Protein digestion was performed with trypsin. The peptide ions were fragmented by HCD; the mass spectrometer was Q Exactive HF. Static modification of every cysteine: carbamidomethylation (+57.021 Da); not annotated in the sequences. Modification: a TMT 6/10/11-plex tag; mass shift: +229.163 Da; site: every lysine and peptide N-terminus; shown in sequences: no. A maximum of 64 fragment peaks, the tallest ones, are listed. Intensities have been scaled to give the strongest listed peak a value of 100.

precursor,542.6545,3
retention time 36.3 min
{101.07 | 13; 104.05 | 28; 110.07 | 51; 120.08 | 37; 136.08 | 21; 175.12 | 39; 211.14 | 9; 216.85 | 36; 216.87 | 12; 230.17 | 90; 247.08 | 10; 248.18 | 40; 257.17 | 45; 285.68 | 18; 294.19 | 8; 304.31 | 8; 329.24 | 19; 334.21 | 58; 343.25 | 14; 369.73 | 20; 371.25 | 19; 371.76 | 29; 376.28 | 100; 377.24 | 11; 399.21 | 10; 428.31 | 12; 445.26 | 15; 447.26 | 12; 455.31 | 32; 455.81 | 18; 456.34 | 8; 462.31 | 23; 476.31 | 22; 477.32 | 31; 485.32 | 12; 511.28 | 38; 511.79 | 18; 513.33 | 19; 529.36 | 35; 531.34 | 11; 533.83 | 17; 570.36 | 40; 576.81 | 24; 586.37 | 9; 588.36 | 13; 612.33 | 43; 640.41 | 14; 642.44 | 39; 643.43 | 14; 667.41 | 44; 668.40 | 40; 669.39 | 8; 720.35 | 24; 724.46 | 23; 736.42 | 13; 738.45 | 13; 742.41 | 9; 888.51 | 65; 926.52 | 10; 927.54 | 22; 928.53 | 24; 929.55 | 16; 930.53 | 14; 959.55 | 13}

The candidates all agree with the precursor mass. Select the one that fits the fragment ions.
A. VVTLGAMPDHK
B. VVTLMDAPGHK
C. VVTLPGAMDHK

Answer: B
Compare the matched b and y ions: 7 for A, 15 for B and 7 for C.

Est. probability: 0.99
Annotated peaks:
y1 376.28
intact tag 230.17
b6 888.51
y4^2 334.21
imm(H) 110.07
y2^2 257.17
y4 667.41
y3 570.36
b4 642.44
b3 529.36
imm(M) 104.05
y5^2 369.73
y2 513.33
b1 329.24
y3^2 285.68
b7 959.55
y5 738.45
b2 428.31